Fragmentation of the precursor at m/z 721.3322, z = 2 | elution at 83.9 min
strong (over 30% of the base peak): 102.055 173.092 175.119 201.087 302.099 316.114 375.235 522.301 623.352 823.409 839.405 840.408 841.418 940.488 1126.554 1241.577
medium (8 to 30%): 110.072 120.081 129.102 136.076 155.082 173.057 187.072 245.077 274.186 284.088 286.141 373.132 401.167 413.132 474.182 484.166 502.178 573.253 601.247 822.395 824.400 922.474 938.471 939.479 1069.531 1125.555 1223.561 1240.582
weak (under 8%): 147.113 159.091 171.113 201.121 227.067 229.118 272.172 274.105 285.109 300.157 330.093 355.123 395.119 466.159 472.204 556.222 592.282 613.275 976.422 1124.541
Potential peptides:
  AEDGEVW[Dioxidation]TFTVR (confidence 0.90)
Theoretical neutral mass: 1440.6521 Da
Mass error: -1.6 ppm
Share of listed intensity explained: 77%
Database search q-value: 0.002
Observed mass: 1440.650 Da
Residues the ladder does not order: A1-E2
Assigned peaks: a2 = 173.092; y6 = 841.418; b2 = 201.087; y5 = 623.352; y7 = 940.488; y10 = 1241.577; internal EDG = 302.099; y6-H2O = 823.409; y9 = 1126.554; y1 = 175.119; b3 = 316.114; y3 = 375.235; immonium E = 102.055; y4 = 522.301; b5 = 502.178; b4 = 373.132; internal GE = 187.072; y6-NH3 = 824.400; immonium F = 120.081; internal DG = 173.057; internal DGEV = 401.167; y2 = 274.186; b5-H2O = 484.166; y8 = 1069.531; internal EDG-H2O = 284.088; a5 = 474.182; internal ED = 245.077; y7-H2O = 922.474; y10-H2O = 1223.561; internal GEV = 286.141; a6 = 573.253; b6 = 601.247; internal ED-H2O = 227.067; internal EV = 229.118; internal TV = 201.121; immonium W = 159.091; b4-H2O = 355.123

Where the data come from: The sample is from Arabidopsis thaliana. Recorded for this sample: strain: Columbia-0; genotype: wild type. Peptides were generated by digestion with trypsin. The mass spectrometer used was Q Exactive HF, with HCD as the fragmentation method.